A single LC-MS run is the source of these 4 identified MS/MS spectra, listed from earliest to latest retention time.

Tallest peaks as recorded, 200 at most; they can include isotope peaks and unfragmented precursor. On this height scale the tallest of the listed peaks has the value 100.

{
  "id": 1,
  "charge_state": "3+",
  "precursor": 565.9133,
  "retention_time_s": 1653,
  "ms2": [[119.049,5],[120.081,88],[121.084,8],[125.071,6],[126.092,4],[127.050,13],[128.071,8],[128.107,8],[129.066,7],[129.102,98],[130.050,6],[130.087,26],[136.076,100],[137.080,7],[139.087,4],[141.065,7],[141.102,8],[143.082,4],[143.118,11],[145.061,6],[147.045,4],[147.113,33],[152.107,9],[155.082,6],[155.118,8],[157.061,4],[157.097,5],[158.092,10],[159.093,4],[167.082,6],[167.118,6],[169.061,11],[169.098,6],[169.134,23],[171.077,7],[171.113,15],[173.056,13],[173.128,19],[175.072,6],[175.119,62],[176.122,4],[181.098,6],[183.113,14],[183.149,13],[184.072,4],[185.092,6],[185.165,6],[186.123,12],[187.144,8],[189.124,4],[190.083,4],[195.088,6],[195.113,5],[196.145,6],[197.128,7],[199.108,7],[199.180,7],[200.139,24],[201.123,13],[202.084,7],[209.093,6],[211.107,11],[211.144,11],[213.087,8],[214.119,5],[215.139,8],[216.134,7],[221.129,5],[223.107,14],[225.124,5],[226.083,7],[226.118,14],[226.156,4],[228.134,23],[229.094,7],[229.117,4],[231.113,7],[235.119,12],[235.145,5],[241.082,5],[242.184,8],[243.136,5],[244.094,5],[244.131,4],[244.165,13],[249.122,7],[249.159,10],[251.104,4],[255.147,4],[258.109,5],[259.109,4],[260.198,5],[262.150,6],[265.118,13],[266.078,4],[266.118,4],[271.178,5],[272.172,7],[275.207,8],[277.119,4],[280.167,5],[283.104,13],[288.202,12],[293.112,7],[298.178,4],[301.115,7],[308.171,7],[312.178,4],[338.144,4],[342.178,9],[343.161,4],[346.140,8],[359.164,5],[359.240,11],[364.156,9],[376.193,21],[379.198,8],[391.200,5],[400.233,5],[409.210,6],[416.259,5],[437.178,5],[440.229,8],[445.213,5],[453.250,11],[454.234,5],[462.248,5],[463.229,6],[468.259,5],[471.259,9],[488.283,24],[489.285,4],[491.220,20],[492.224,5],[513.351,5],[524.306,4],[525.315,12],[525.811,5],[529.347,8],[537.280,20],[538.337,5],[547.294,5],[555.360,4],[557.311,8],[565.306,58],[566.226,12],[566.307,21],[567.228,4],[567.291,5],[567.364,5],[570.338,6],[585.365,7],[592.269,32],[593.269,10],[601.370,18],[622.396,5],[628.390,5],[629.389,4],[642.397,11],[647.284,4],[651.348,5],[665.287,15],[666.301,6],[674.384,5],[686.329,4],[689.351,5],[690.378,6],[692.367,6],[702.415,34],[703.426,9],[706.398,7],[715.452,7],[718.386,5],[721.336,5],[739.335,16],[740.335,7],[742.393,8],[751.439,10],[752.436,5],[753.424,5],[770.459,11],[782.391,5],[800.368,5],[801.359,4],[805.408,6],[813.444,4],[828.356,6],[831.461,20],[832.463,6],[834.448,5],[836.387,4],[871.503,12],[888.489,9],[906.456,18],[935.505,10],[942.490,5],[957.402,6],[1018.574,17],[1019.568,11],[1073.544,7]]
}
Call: DSPHEVYEFTDNSR - secure, 99%
Explained peaks:
- y1, 175.119
- y2, 262.150
- y3, 376.193
- y4, 491.220
- y5, 592.269
- y6, 739.335
- b4, 437.178
- b6, 665.287
- b7, 828.356
- y1-NH3, 158.092
- y3-NH3, 359.164
- a2, 175.072
- int PHEV, 463.229
- imm. F, 120.081
- imm. Y, 136.076
- imm. F iso1, 121.084
- imm. Y iso1, 137.080
- y1 iso1, 176.122
- y4 iso1, 492.224
- y5 iso1, 593.269
- y6 iso1, 740.335
Probable second peptide in the scan: GDQETIEALR (2+, m/z 566.29): b2 173.056, y2 288.202, b3 301.115, y3 359.240, y4 488.283, y6 702.415, y7 831.461

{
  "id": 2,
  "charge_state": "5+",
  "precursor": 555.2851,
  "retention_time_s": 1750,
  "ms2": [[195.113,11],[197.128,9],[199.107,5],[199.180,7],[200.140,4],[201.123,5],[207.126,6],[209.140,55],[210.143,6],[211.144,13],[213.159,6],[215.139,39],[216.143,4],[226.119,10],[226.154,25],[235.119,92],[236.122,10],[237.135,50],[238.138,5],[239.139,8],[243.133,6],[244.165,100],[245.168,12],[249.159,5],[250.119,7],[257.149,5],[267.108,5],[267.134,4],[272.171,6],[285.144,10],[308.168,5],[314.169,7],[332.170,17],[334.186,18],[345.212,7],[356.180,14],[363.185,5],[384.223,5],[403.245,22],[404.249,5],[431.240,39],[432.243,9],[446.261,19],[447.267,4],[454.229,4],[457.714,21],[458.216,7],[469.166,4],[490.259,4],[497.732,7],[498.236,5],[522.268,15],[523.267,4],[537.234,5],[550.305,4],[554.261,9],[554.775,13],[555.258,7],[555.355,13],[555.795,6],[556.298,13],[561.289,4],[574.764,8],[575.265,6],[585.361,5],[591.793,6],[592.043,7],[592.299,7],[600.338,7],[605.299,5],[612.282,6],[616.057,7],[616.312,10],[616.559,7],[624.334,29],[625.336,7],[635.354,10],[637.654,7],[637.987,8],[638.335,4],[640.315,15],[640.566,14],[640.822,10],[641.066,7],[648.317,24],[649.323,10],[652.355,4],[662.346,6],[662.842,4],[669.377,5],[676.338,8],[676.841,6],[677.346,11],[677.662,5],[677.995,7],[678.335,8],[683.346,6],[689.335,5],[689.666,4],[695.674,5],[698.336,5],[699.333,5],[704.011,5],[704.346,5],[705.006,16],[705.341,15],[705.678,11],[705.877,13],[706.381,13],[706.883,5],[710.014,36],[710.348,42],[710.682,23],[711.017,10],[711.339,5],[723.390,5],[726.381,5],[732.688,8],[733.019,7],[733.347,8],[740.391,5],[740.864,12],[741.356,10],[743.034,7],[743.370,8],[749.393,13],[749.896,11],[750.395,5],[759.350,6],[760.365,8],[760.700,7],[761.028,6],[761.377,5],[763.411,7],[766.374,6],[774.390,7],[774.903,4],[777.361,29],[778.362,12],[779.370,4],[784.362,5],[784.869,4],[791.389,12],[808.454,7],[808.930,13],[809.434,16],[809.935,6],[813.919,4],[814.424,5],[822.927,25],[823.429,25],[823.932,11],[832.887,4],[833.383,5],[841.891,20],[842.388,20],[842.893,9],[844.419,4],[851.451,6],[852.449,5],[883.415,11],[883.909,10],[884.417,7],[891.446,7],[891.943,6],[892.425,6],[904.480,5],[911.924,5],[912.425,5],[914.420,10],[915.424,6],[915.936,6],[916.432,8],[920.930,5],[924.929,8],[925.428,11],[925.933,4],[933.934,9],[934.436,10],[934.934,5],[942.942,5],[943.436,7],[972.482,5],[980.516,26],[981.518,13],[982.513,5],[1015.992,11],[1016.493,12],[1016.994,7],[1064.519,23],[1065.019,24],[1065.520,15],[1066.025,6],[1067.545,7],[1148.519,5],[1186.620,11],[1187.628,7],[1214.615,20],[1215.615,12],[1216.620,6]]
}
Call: TLPPHVPSLTNRPVDSFHESDTTPK - probable, 90%
Explained peaks:
- y2, 244.165
- y3, 345.212
- y4, 446.261
- y5, 561.289
- y6, 648.317
- y7, 777.361
- y8, 914.420
- y8(2+), 457.714
- y10, 1148.519
- y10(2+), 574.764
- y17(2+), 972.482
- y18(2+), 1015.992
- y18(3+), 677.662
- y19(2+), 1064.519
- y19(3+), 710.014
- y20(3+), 743.034
- b2, 215.139
- y2-H2O, 226.154
- y7-H2O, 759.350
- b2-H2O, 197.128
- int PPH, 332.170
- int PHV, 334.186
- int PPHV, 431.240
- int HESD, 469.166
- b2 iso1, 216.143
- y2 iso1, 245.168
- int PPHV iso1, 432.243
- y4 iso1, 447.267
- y8(2+) iso1, 458.216
- y10(2+) iso1, 575.265
- y6 iso1, 649.323
- y18(3+) iso1, 677.995
- y18(3+) iso2, 678.335
- y19(3+) iso1, 710.348
- y19(3+) iso2, 710.682
- y19(3+) iso3, 711.017
- y20(3+) iso1, 743.370
- y7 iso1, 778.362
- y7 iso2, 779.370
- y8 iso1, 915.424
- y18(2+) iso1, 1016.493
- y18(2+) iso2, 1016.994
- y19(2+) iso1, 1065.019
- y19(2+) iso2, 1065.520
- y19(2+) iso3, 1066.025

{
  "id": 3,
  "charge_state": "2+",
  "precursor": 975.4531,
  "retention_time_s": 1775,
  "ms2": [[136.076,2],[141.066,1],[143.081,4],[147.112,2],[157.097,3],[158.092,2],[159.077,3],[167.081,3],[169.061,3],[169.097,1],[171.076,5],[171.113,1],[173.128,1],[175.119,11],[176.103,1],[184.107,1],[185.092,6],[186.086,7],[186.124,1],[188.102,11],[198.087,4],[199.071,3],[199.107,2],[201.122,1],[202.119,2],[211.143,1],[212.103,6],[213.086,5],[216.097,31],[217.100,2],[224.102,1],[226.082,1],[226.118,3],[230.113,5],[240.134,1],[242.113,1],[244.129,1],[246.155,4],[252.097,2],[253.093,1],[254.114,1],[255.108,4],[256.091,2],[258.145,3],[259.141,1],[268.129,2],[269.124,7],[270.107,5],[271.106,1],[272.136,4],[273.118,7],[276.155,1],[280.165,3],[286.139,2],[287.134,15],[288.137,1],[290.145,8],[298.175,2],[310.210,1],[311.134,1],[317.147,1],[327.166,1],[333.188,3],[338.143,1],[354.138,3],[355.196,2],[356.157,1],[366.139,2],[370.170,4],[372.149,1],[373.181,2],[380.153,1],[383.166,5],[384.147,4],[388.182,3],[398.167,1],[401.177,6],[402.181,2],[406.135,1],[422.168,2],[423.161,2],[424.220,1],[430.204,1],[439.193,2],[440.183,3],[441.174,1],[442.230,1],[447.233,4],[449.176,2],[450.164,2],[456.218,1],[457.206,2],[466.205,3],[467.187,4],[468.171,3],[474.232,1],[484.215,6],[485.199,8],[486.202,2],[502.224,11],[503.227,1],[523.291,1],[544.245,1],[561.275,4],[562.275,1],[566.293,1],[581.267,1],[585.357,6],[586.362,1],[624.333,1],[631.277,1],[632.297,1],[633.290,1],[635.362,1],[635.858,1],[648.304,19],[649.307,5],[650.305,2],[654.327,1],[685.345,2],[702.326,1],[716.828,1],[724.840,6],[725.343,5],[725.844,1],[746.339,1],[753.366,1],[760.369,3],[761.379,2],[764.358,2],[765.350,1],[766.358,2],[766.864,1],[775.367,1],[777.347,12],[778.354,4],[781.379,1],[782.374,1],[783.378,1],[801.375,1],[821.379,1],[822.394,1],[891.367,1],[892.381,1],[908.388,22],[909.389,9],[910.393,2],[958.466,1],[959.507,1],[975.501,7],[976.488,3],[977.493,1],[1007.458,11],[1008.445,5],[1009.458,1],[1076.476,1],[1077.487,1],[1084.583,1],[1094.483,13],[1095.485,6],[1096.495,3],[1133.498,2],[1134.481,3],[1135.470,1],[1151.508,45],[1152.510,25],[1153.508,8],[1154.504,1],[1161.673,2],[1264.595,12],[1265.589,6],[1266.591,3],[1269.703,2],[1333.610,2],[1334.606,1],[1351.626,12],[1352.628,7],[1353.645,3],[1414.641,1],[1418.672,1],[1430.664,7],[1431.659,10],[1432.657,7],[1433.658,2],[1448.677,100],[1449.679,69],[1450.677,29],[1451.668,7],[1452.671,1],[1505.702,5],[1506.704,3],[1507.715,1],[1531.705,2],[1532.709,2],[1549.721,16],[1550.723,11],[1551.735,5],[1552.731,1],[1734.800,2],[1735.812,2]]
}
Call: NTGQTPSLGSVMESNNSAR - secure, 99%
Explained peaks:
- y1, 175.119
- y2, 246.155
- y3, 333.188
- y4, 447.233
- y5, 561.275
- y6, 648.304
- y7, 777.347
- y8, 908.388
- y9, 1007.458
- y10, 1094.483
- y11, 1151.508
- y12, 1264.595
- y13, 1351.626
- y14, 1448.677
- y14(2+), 724.840
- y15, 1549.721
- y15(2+), 775.367
- y17, 1734.800
- b2, 216.097
- b3, 273.118
- b4, 401.177
- b5, 502.224
- y1-NH3, 158.092
- y4-NH3, 430.204
- y5-NH3, 544.245
- y6-NH3, 631.277
- y8-NH3, 891.367
- y10-H2O, 1076.476
- y11-H2O, 1133.498
- y11-NH3, 1134.481
- y13-H2O, 1333.610
- y14-H2O, 1430.664
- y14-NH3, 1431.659
- y15-H2O, 1531.705
- y15-H2O(2+), 766.358
- b2-H2O, 198.087
- b2-NH3, 199.071
- b3-H2O, 255.108
- b3-NH3, 256.091
- b4-H2O, 383.166
- b4-NH3, 384.147
- b5-H2O, 484.215
- b5-NH3, 485.199
- b6-H2O, 581.267
- b8-H2O, 781.379
- b8-NH3, 782.374
- a2, 188.102
- a4, 373.181
- a5, 474.232
- int TG-H2O, 141.066
- int PS-CO, 157.097
- int TG, 159.077
- int PS-H2O, 167.081
- int LG, 171.113
- int SL-CO, 173.128
- int PS, 185.092
- int GQ, 186.086
- int TP, 199.107
- int SL, 201.122
- int QT-CO, 202.119
- int QT-H2O, 212.103
- int GSV-H2O, 226.118
- int QT, 230.113
- int SLG-H2O, 240.134
- int GSV, 244.129
- int SLG, 258.145
- int TPS-H2O, 268.129
- int TGQ-H2O, 269.124
- int PSL-H2O, 280.165
- int TPS, 286.139
- int TGQ, 287.134
- int PSL, 298.175
- int QTP, 327.166
- int PSLG, 355.196
- int TGQT, 388.182
- int PSLGS, 442.230
- b2 iso1, 217.100
- int TGQ iso1, 288.137
- b4 iso1, 402.181
- b5-NH3 iso1, 486.202
- b5 iso1, 503.227
- y5 iso1, 562.275
- y6 iso1, 649.307
- y6 iso2, 650.305
- y14(2+) iso1, 725.343
- y14(2+) iso2, 725.844
- y15-H2O(2+) iso1, 766.864
- y7 iso1, 778.354
- b8-NH3 iso1, 783.378
- y8 iso1, 909.389
- y8 iso2, 910.393
- y10-H2O iso1, 1077.487
- y10 iso1, 1095.485
- y10 iso2, 1096.495
- y11 iso1, 1152.510
- y11 iso2, 1153.508
- y11 iso3, 1154.504
- y12 iso1, 1265.589
- y12 iso2, 1266.591
- y13-H2O iso1, 1334.606
- y13 iso1, 1352.628
- y14-NH3 iso1, 1432.657
- y14-NH3 iso2, 1433.658
- y14 iso1, 1449.679
- y14 iso2, 1450.677
- y14 iso3, 1451.668
- y15-H2O iso1, 1532.709
- y15 iso1, 1550.723
- y15 iso2, 1551.735
- y15 iso3, 1552.731
- y17 iso1, 1735.812

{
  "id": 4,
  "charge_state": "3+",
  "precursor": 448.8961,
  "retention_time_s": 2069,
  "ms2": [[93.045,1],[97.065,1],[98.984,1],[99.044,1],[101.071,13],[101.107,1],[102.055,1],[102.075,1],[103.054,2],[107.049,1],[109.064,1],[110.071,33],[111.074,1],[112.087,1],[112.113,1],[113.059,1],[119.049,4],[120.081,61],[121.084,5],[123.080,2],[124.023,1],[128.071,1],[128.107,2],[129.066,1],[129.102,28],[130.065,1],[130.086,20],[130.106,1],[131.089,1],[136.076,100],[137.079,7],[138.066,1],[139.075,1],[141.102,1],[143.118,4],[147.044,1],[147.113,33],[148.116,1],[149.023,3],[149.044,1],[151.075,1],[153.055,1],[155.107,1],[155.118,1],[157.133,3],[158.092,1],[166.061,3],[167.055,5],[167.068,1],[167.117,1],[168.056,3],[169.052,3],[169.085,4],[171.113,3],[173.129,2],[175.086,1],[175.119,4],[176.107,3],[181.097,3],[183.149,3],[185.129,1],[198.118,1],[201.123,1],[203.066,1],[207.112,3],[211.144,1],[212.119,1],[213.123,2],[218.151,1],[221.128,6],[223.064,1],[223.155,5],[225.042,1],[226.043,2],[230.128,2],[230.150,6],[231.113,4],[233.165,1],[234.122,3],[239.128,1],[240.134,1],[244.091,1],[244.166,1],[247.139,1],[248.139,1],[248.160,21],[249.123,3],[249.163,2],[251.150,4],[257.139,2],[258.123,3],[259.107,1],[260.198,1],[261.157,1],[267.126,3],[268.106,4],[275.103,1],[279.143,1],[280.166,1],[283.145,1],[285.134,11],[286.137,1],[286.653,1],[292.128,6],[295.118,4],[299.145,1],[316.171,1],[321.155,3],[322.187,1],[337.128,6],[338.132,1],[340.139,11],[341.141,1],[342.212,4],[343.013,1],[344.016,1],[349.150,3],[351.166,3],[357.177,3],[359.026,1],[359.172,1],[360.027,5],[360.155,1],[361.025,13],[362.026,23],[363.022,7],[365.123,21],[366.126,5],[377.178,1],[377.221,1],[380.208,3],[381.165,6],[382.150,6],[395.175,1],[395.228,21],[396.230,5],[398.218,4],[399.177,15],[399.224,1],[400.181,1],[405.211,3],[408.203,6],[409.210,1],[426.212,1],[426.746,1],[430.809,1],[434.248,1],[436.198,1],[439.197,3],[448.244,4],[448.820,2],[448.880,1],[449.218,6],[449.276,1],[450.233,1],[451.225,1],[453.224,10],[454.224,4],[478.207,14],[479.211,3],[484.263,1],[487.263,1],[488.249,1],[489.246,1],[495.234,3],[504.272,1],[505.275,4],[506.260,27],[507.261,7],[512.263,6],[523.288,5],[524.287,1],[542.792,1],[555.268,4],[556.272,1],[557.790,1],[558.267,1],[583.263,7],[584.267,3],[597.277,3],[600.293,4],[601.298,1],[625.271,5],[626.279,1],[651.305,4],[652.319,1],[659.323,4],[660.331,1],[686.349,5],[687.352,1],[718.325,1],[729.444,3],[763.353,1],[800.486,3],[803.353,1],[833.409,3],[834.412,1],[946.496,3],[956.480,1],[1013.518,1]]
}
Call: NFHIFYQFTK - secure, 99%
Explained peaks:
- y1, 147.113
- y2, 248.160
- y3, 395.228
- y3(2+), 198.118
- y4, 523.288
- y5, 686.349
- y6, 833.409
- y7, 946.496
- y7(3+), 316.171
- b3, 399.177
- b4, 512.263
- b5, 659.323
- y1-H2O, 129.102
- y1-NH3, 130.086
- y2-H2O, 230.150
- y3-H2O, 377.221
- y4-H2O, 505.275
- y4-NH3, 506.260
- y6-H2O(2+), 408.203
- b3-H2O, 381.165
- b3-NH3, 382.150
- b4-NH3, 495.234
- a2, 234.122
- a4, 484.263
- int FT-CO, 221.128
- int HI-CO, 223.155
- int FT-H2O, 231.113
- int IF-CO, 233.165
- int FT, 249.123
- int HI, 251.150
- int FH-CO, 257.139
- int IF, 261.157
- int FH, 285.134
- int YQ, 292.128
- int FHI, 398.218
- int FYQ, 439.197
- imm. Q, 101.071
- imm. K, 101.107
- imm. H, 110.071
- imm. F, 120.081
- imm. Y, 136.076
- imm. Q iso1, 102.075
- imm. H iso1, 111.074
- imm. F iso1, 121.084
- y1-H2O iso1, 130.106
- y1-NH3 iso1, 131.089
- imm. Y iso1, 137.079
- y1 iso1, 148.116
- y2 iso1, 249.163
- int FH iso1, 286.137
- y3 iso1, 396.230
- int FHI iso1, 399.224
- b3 iso1, 400.181
- y4-NH3 iso1, 507.261
- y4 iso1, 524.287
- b5 iso1, 660.331
- y5 iso1, 687.352
- y6 iso1, 834.412

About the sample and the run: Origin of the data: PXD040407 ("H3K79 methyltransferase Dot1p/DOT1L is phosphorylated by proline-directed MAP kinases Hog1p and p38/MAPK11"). The material is from Saccharomyces cerevisiae. The study maps sites on the H3K79 methyltransferase Dot1p that are phosphorylated by the MAP kinase Hog1p, using in vitro kinase assays with dead-kinase controls (Hog1p-K52R, Hog1p-D144A) to rule out co-purified kinases. This entry holds one run: Dot1p purified from a yeast hog1 slt2 double-knockout strain. Sample details: material: purified Dot1p protein (gel band). The digestion used trypsin. Instrument | Q Exactive HF.